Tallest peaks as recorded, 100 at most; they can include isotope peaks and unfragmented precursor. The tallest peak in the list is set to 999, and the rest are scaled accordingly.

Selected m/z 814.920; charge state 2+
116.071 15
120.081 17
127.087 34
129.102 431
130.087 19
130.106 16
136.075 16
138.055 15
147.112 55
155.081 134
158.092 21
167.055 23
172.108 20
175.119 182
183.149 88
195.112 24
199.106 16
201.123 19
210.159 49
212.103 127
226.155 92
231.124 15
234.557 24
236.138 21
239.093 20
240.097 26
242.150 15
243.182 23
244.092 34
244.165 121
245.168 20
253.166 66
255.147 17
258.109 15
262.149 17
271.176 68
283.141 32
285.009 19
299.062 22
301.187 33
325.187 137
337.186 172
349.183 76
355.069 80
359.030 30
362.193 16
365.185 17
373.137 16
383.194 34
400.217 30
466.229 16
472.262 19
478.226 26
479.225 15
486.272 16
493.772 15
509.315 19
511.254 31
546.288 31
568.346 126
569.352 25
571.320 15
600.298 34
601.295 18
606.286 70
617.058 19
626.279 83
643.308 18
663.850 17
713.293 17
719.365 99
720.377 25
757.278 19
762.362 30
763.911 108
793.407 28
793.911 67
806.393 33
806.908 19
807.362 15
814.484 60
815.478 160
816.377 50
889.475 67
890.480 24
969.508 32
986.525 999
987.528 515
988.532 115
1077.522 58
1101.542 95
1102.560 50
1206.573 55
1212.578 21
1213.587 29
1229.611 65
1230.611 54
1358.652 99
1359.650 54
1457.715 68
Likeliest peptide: [Carbamyl]-KVEQDPGLLQESSR (confidence 0.90)
Modifications: carbamylation on the N-terminus; Chemical formula: C67H113N21O26; Calculated monoisotopic mass: 1627.8166 Da; Bonds covered: 12 of 13; Protein: Envoplakin (EVPL, Q92817); Organism: Homo sapiens
Annotation: 127.087: int PG-CO, 155.081: int PG, 158.092: y1-NH3, 172.108: b1, 175.119: y1, 240.097: int EQ-H2O, 242.150: int LQ, 243.182: a2, 244.092: int QD, 253.166: b2-H2O, 258.109: int EQ, 262.149: y2, 271.176: b2, 349.183: y3, 373.137: int EQD, 383.194: b3-NH3, 400.217: b3, 478.226: y4, 479.225: y4 M+1, 493.772: y9 2+, 511.254: b4-NH3, 606.286: y5, 626.279: b5-NH3, 643.308: b5, 719.365: y6, 806.393: p-NH3 2+, 889.475: y8, 890.480: y8 M+1, 969.508: y9-NH3, 986.525: y9, 987.528: y9 M+1, 988.532: y9 M+2, 1101.542: y10, 1212.578: y11-NH3, 1213.587: y11-NH3 M+1, 1229.611: y11, 1230.611: y11 M+1, 1358.652: y12, 1359.650: y12 M+1, 1457.715: y13

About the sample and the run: Sample: Homo sapiens. Proteins were digested with trypsin. Fragmentation = HCD.